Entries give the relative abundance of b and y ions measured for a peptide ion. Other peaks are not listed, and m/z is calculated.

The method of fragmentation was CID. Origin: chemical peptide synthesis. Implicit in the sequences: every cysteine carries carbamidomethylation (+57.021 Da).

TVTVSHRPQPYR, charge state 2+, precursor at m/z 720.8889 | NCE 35
660.346 : 10000 "y5"
781.432 : 4607 "b7"
1266.659 : 3625 "b11"
1006.543 : 3135 "b9"
435.235 : 1451 "y3"
620.831 : 1318 "y10++"
520.773 : 1091 "y8++"
477.257 : 1031 "y7++"
625.330 : 974 "b6"
570.307 : 903 "y9++"
633.833 : 875 "b11++"
670.365 : 664 "y11++"
302.171 : 474 "b3"
503.775 : 456 "b9++"
1040.538 : 452 "y8"
953.506 : 444 "y7"
816.448 : 433 "y6"
488.271 : 366 "b5"
878.484 : 242 "b8"
408.727 : 218 "y6++"
1240.655 : 205 "y10"
552.301 : 179 "b10++"
401.239 : 173 "b4"
563.294 : 159 "y4"
391.219 : 139 "b7++"
313.169 : 137 "b6++"
1139.607 : 128 "y9"
439.746 : 126 "b8++"
338.182 : 126 "y2"
1103.596 : 123 "b10"

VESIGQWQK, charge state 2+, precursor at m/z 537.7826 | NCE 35
846.447 : 10000 "y7"
646.331 : 5098 "y5"
229.118 : 3108 "b2"
759.415 : 1398 "y6"
928.452 : 944 "b8"
461.251 : 941 "y3"
316.150 : 887 "b3"
423.727 : 606 "y7++"
589.309 : 574 "y4"
429.234 : 527 "b4"
488.248 : 518 "y8++"
614.314 : 302 "b6"
975.489 : 300 "y8"
486.256 : 284 "b5"
800.394 : 253 "b7"
275.171 : 155 "y2"
380.211 : 34 "y6++"
295.158 : 18 "y4++"
323.669 : 9 "y5++"

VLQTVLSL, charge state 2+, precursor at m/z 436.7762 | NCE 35
654.419 : 10000 "b6"
541.334 : 9272 "b5"
332.218 : 8418 "y3"
219.134 : 6060 "y2"
741.451 : 3103 "b7"
532.334 : 2386 "y5"
341.218 : 1793 "b3"
132.102 : 1221 "y1"
213.160 : 523 "b2"
442.266 : 495 "b4"
660.393 : 214 "y6"
431.286 : 179 "y4"

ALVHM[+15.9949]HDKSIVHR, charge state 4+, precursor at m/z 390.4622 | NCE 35
458.907 : 10000 "y11+++"
425.884 : 3157 "y10+++"
185.128 : 1138 "b2"
496.275 : 863 "y8++"
496.602 : 863 "y12+++"
312.178 : 786 "y2"
411.246 : 653 "y3"
370.232 : 556 "y6++"
569.793 : 533 "y9++"
380.198 : 514 "y9+++"
611.362 : 342 "y5"
427.746 : 284 "y7++"
175.119 : 218 "y1"
175.448 : 218 "y4+++"
638.322 : 184 "y10++"
383.534 : 174 "b10+++"
462.243 : 172 "b12+++"
353.179 : 141 "b6++"
421.256 : 129 "b4"
306.185 : 124 "y5++"
524.330 : 123 "y4"
574.798 : 123 "b10++"
284.197 : 120 "b3"
284.649 : 120 "b5++"
285.500 : 113 "y7+++"
206.127 : 106 "y3++"
568.291 : 96 "b5"
416.557 : 95 "b11+++"
331.186 : 90 "y8+++"
474.740 : 83 "b8++"
262.669 : 64 "y4++"
345.840 : 54 "b9+++"
624.332 : 34 "b11++"
247.157 : 30 "y6+++"
739.457 : 29 "y6"
211.132 : 21 "b4++"
316.829 : 18 "b8+++"
692.861 : 16 "b12++"
274.131 : 14 "b7+++"
705.350 : 14 "b6"
204.459 : 10 "y5+++"
820.377 : 6 "b7"
854.484 : 3 "y7"
744.399 : 2 "y12++"

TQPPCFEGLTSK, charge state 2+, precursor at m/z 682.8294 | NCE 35
568.276 : 10000 "y10++"
1135.545 : 2649 "y10"
230.114 : 485 "b2"
1038.492 : 145 "y9"
505.298 : 33 "y5"
327.166 : 32 "b3"
1030.466 : 26 "b9"
1218.546 : 24 "b11"
1131.514 : 20 "b10"
731.318 : 19 "b6"
335.193 : 19 "y3"
424.219 : 16 "b4"
941.440 : 15 "y8"
584.250 : 14 "b5"
634.341 : 14 "y6"
860.361 : 13 "b7"
781.409 : 12 "y7"
448.277 : 7 "y4"
234.145 : 7 "y2"
519.750 : 6 "y9++"
917.382 : 4 "b8"
471.223 : 3 "y8++"
632.306 : 2 "y11++"

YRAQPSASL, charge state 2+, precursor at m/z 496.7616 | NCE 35
474.256 : 10000 "y5"
519.267 : 9087 "b4"
774.389 : 7710 "b7"
431.214 : 6484 "b8++"
219.134 : 4062 "y2"
387.698 : 1987 "b7++"
861.421 : 1104 "b8"
703.352 : 980 "b6"
320.172 : 320 "b2"
673.352 : 301 "y7"
290.171 : 286 "y3"
616.320 : 176 "b5"
391.209 : 168 "b3"
352.180 : 114 "b6++"
602.314 : 99 "y6"
829.453 : 98 "y8"
377.203 : 95 "y4"
260.137 : 68 "b4++"

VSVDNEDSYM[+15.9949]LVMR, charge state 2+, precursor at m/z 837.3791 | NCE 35
828.411 : 10000 "y6"
1030.470 : 9766 "y8"
915.443 : 4856 "y7"
744.329 : 4802 "y12++"
306.159 : 3577 "y2"
518.312 : 3313 "y4"
1388.582 : 3206 "y11"
665.347 : 3154 "y5"
1273.555 : 2966 "y10"
1269.530 : 2939 "b11"
1159.512 : 2703 "y9"
405.228 : 2429 "y3"
1368.599 : 1716 "b12"
759.316 : 1510 "b7"
787.845 : 1355 "y13++"
644.289 : 976 "b6"
637.281 : 919 "y10++"
1499.639 : 842 "b13"
1156.446 : 745 "b10"
401.203 : 613 "b4"
515.246 : 454 "b5"
1009.411 : 448 "b9"
694.795 : 415 "y11++"
1487.651 : 358 "y12"
580.260 : 265 "y9++"
458.225 : 139 "y7++"
286.176 : 101 "b3"
846.348 : 30 "b8"

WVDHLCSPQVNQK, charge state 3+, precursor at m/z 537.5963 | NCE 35
357.201 : 10000 "y6++"
713.394 : 9780 "y6"
663.317 : 8145 "y11++"
488.283 : 6748 "y4"
480.732 : 3723 "y8++"
611.787 : 2754 "b10++"
389.214 : 2598 "y3"
400.717 : 2462 "y7++"
406.181 : 2253 "b6++"
898.388 : 2101 "b7"
800.426 : 2080 "y7"
651.325 : 2054 "b5"
449.697 : 1981 "b7++"
732.838 : 1884 "b12++"
498.224 : 1840 "b8++"
605.803 : 1786 "y10++"
616.341 : 1699 "y5"
562.253 : 1385 "b9++"
401.182 : 1200 "b3"
811.356 : 1006 "b6"
286.155 : 888 "b2"
668.809 : 861 "b11++"
326.166 : 687 "b5++"
960.457 : 596 "y8"
275.171 : 588 "y2"
269.624 : 537 "b4++"
1073.541 : 176 "y9"
537.274 : 172 "y9++"
1123.499 : 172 "b9"
538.241 : 154 "b4"
195.111 : 131 "y3++"
995.440 : 76 "b8"
1336.610 : 36 "b11"
1222.567 : 27 "b10"

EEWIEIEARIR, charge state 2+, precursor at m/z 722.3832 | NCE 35
593.341 : 10000 "y9++"
657.862 : 5479 "y10++"
515.341 : 3528 "y4"
757.468 : 1952 "y6"
886.510 : 1472 "y7"
1269.647 : 1384 "b10"
445.172 : 1321 "b3"
379.238 : 1277 "y6++"
1156.563 : 1144 "b9"
644.384 : 1074 "y5"
687.298 : 793 "b5"
999.595 : 729 "y8"
500.301 : 674 "y8++"
558.256 : 591 "b4"
288.203 : 532 "y2"
259.092 : 494 "b2"
444.304 : 466 "y3"
800.383 : 397 "b6"
1000.462 : 393 "b8"
443.759 : 368 "y7++"
929.425 : 274 "b7"
635.327 : 172 "b10++"
1185.674 : 131 "y9"
322.696 : 60 "y5++"
1314.716 : 60 "y10"
578.785 : 52 "b9++"